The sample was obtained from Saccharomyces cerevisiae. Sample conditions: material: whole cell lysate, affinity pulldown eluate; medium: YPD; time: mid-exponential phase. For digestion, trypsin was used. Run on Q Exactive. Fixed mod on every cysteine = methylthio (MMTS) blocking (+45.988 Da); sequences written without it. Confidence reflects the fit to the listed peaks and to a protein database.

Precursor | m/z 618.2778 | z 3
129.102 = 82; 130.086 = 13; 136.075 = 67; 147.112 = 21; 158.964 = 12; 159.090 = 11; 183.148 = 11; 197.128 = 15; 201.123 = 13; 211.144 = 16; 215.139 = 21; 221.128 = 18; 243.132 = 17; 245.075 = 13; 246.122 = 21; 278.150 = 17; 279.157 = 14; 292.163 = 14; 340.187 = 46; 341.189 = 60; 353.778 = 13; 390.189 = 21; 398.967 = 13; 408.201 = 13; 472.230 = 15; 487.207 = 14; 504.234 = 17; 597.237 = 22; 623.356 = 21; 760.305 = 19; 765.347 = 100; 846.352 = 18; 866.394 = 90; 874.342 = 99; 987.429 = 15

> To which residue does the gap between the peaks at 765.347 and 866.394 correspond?
Difference 101.047, in line with threonine (T) (residue mass 101.048).

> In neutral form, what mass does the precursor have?
1851.812 Da. Working: subtract the proton mass 1.00728 from the m/z, then multiply by 3.

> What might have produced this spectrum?
SWDHAYNITFNNQDK, 0.99

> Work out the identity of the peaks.
129.102 = y1-H2O, 130.086 = y1-NH3, 136.075 = Imm-Y, 147.112 = y1, 159.090 = Imm-W, 197.128 = int. IT-H2O, 215.139 = int. IT, 246.122 = a2, 487.207 = y4-NH3, 504.234 = y4, 597.237 = b5, 760.305 = b6, 765.347 = y6, 846.352 = a7, 866.394 = y7, 874.342 = b7, 987.429 = b8

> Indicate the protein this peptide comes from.
DNA-directed RNA polymerase III subunit RPC1 (RPO31, P04051), residues 938 to 952.

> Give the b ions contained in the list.
b5, b6, b7 and b8.

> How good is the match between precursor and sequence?
Taking 618.2798 as the calculated m/z, the error equals -3.3 ppm.

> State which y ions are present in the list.
y1, y4, y6 and y7.